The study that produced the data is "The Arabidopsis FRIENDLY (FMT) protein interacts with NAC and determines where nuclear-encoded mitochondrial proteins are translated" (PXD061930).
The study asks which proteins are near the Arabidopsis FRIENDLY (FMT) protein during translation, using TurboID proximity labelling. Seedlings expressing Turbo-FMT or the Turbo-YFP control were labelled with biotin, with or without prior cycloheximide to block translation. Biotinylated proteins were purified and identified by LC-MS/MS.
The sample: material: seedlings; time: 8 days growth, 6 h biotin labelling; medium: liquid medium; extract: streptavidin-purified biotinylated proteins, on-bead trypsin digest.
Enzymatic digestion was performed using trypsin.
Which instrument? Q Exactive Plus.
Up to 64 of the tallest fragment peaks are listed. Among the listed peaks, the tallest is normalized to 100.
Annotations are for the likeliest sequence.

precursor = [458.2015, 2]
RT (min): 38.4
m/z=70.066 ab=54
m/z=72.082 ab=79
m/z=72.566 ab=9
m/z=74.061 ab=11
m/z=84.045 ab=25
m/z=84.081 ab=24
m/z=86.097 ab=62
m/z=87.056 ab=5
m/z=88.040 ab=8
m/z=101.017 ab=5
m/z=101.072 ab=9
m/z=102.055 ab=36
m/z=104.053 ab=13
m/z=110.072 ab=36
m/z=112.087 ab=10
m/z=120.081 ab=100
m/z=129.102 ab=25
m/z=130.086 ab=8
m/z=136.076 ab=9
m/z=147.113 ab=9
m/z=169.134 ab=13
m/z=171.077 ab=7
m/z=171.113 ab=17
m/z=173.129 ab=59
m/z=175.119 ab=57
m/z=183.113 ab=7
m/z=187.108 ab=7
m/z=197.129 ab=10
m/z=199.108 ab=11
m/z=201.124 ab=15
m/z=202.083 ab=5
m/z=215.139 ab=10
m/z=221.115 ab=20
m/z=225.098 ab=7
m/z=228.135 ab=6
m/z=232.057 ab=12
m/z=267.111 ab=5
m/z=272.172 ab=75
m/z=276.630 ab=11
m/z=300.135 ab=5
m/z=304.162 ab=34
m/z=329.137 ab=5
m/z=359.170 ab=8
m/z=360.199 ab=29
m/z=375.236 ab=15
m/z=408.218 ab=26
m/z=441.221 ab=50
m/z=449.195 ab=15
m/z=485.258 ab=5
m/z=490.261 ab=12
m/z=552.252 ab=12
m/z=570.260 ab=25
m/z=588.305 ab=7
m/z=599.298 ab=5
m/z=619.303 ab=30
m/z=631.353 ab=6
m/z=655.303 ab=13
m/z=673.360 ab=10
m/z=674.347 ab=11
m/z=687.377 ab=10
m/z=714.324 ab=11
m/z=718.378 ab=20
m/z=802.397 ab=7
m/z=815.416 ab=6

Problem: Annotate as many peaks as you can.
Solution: 175.119 y1 +R; 304.162 y2 +E; 441.221 y3 +H; 570.260 y4 +E; 359.170 y5(2+) +F; 552.252 y4-H2O; 276.630 y4-H2O(2+); 84.045 a1; 171.077 a2; 449.195 precursor-H2O(2+); 101.072 Q immonium; 102.055 E immonium; 110.072 H immonium; 112.087 R-NH3 immonium; 120.081 F immonium

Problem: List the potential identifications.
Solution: [Gln->pyro-Glu]-QSFEHER
Certainty: confident, 99%
Close rivals: none in contention

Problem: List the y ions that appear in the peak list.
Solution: y1, y2, y3, y4 and y5.

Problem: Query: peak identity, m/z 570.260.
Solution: mz=570.260; ion=y4; description=the last 4 residues (EHER), charge 1+